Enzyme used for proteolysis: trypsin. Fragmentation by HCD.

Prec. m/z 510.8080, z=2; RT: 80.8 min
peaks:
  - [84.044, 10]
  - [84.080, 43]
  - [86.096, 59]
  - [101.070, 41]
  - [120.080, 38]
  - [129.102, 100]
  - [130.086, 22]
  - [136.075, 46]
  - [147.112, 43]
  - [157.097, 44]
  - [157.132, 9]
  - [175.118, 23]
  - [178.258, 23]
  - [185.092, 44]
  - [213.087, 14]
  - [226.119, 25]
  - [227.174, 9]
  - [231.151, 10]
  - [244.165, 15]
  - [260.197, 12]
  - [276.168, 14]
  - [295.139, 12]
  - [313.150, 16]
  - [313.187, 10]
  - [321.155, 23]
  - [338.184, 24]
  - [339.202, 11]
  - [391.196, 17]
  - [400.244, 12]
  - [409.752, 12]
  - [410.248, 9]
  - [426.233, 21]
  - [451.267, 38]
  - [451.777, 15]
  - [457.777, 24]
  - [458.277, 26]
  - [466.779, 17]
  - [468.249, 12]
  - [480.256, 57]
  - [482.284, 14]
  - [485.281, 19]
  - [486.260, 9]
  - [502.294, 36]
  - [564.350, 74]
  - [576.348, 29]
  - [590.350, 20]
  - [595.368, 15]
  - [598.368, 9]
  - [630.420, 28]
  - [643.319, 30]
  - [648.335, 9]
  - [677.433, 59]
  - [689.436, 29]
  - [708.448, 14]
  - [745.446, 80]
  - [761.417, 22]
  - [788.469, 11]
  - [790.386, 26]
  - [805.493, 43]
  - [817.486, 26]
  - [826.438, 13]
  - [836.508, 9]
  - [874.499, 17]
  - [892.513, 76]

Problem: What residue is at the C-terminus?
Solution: Lysine, K.

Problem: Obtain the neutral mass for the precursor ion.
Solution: In daltons, 1019.601, from (m/z − 1.00728) × 2.

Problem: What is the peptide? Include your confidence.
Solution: KFN[Deamidated]GLSLIK (confidence 99%)

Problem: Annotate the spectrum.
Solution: 84.08 imm K-NH3; 86.10 imm L/I; 120.08 imm F; 129.10 y1-H2O; 130.09 y1-NH3; 147.11 y1; 260.20 y2; 276.17 b2; 391.20 b3; 502.29 parent-NH3²⁺; 630.42 y6; 648.34 b6; 745.45 y7; 761.42 b7; 874.50 b8; 892.51 y8

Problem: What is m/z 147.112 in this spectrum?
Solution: That peak, m/z 147.112, is y1: the last residue (K), charge 1+.

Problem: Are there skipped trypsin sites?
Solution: Uncut after K1; total 1.

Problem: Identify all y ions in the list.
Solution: y1, y2, y6, y7 and y8.

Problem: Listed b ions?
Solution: b2, b3, b6, b7 and b8.